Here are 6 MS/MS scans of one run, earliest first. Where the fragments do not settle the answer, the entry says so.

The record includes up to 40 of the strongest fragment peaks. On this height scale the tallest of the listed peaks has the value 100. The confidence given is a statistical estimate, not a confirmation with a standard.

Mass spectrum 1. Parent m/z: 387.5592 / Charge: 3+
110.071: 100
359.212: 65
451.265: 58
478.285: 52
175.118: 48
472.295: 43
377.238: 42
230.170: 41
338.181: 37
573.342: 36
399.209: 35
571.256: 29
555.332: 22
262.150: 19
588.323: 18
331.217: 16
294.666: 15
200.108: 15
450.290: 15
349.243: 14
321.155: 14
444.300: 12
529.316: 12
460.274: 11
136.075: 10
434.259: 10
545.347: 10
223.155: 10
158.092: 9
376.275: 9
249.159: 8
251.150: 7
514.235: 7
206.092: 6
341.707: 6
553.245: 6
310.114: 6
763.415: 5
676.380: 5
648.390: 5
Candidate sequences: {"(tmt)-ELTHIYR": 0.95}
Monoisotopic mass: 1159.6552 Da
Explained intensity: 64%
Backbone bonds with an ion: 6 of 6
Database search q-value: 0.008
Protein's organism: Felis catus
Assignments:
110.071	Imm-H
136.075	Imm-Y
158.092	y1-NH3+
175.118	y1+
223.155	internal-HI-CO
230.170	whole tag
251.150	internal-HI
294.666	y4++
321.155	y2-NH3+
331.217	a1+
338.181	y2+
359.212	b1+
444.300	a2+
451.265	y3+
472.295	b2+
545.347	a3+
555.332	b3-H2O+
573.342	b3+
588.323	y4+
Probably co-isolated: (tmt)-FTIGDHSR/3 at m/z 387.88, with y2+ 262.150, y3+ 399.209, b2+ 478.285, y4+ 514.235, y5+ 571.256, b4+ 648.390, b5+ 763.415

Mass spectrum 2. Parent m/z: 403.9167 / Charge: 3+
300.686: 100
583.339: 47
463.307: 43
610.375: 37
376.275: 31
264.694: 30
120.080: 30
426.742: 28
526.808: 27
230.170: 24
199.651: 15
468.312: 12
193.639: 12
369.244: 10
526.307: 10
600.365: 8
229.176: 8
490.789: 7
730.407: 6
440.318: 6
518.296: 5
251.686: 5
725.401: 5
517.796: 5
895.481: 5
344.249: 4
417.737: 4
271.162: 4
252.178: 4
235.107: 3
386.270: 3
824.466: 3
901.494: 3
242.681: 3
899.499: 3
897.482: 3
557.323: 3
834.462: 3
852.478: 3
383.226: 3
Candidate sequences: none found

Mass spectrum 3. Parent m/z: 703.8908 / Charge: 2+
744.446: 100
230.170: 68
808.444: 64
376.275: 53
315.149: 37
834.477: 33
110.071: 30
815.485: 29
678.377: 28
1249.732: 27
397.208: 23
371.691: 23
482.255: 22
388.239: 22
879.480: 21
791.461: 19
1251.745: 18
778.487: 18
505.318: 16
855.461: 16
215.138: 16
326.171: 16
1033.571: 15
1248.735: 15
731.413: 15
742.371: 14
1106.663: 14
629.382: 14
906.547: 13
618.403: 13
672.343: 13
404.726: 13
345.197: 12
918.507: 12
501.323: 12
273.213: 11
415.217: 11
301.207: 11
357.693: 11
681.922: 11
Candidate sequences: unassigned
A peptide near this m/z would explain some peaks: (tmt)-ASLQSTTLK(tmt)/2 at m/z 703.93, with y1+ 376.275, b2+ 388.239, b3+ 501.323, b4+ 629.382, y5+ 778.487, y6+ 906.547, b7+ 918.507, y8+ 1106.663

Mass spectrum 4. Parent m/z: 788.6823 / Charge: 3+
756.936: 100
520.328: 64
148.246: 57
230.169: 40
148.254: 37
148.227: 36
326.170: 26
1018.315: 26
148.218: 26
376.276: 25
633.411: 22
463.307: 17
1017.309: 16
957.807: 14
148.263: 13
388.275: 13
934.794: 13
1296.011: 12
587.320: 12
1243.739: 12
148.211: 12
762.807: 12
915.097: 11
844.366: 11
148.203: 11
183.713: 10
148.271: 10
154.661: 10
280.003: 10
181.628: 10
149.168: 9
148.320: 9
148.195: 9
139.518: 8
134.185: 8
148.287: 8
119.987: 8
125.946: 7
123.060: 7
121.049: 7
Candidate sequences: not identified

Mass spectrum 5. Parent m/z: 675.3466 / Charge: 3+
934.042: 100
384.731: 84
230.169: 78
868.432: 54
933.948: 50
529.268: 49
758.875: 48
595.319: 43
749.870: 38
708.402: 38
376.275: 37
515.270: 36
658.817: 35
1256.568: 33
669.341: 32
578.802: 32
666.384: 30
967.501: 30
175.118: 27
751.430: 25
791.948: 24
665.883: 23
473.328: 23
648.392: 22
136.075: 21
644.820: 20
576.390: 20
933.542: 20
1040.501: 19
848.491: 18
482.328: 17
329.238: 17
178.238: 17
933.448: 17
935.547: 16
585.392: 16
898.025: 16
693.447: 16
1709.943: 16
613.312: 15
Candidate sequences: not identified

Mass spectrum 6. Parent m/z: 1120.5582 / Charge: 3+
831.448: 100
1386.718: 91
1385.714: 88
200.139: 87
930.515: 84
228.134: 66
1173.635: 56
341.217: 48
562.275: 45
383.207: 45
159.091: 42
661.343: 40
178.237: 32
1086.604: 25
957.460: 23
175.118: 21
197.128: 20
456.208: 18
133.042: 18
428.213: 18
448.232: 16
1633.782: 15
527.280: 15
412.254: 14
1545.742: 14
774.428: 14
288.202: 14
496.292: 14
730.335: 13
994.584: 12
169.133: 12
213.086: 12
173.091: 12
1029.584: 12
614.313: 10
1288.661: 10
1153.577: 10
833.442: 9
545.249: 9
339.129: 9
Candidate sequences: not identified

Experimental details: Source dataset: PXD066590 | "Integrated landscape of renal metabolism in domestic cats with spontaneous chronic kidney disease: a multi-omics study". Derived from Felis catus. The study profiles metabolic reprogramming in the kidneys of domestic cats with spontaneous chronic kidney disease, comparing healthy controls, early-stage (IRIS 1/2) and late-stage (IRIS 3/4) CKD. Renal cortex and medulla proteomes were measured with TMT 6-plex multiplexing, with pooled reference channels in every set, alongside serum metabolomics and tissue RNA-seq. The sample: material: kidney cortex. Enzyme used for proteolysis: trypsin. The peptides were measured on Orbitrap Fusion Lumos.